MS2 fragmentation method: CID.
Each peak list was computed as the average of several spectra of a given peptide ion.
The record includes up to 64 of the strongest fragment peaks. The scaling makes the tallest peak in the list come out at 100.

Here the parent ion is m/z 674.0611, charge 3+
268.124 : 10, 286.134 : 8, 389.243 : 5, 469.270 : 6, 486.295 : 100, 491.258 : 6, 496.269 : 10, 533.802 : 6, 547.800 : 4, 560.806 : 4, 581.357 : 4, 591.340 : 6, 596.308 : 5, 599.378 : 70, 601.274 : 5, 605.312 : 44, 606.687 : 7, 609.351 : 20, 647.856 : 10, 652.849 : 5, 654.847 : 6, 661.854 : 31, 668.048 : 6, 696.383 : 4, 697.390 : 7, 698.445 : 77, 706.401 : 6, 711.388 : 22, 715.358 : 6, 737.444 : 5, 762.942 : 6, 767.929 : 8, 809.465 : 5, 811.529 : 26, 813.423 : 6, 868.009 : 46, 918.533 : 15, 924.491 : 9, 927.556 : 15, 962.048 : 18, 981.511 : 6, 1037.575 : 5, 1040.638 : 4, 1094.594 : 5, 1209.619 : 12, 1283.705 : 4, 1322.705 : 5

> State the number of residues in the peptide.
A total of 18 residues.

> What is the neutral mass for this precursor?
2019.161 Da; that is (m/z − 1.00728) times 3.

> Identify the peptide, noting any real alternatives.
1. PSTPLLKDELDIVIPTIR [secure, 99%]

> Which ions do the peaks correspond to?
* 268.124 = b3-H2O
* 286.134 = b3
* 389.243 = y3
* 469.270 = y4-NH3
* 486.295 = y4
* 491.258 = b9 2+
* 496.269 = b5
* 547.800 = b10 2+
* 581.357 = a6
* 591.340 = b6-H2O
* 596.308 = b11-H2O 2+
* 599.378 = y5
* 605.312 = b11 2+
* 609.351 = b6
* 652.849 = b12-H2O 2+
* 661.854 = b12 2+
* 668.048 = parent-H2O 3+
* 696.383 = int(PLLKDE)
* 697.390 = y12-H2O 2+
* 698.445 = y6
* 706.401 = y12 2+
* 711.388 = b13 2+
* 737.444 = b7
* 762.942 = y13 2+
* 767.929 = b14 2+
* 811.529 = y7
* 868.009 = y15 2+
* 918.533 = y16 2+
* 962.048 = y17 2+
* 981.511 = b9
* 1094.594 = b10
* 1209.619 = b11
* 1283.705 = y11
* 1322.705 = b12

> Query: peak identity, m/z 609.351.
m/z 609.351: b6, the first 6 residues (PSTPLL), charge 1+.